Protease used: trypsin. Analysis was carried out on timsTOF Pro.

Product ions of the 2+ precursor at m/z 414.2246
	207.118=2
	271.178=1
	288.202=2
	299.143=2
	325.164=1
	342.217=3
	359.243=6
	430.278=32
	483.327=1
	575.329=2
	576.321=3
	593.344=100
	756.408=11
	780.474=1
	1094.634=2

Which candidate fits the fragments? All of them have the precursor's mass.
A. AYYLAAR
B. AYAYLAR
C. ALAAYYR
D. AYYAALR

Select D (AYYAALR). For the b and y ions, the match counts are 3 for A, 3 for B, 1 for C and 5 for D.

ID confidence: 99%
Peak assignments: [(288.202, "y2"), (359.243, "y3"), (430.278, "y4"), (593.344, "y5"), (756.408, "y6"), (271.178, "y2-17"), (342.217, "y3-17"), (576.321, "y5-17"), (207.118, "a2")]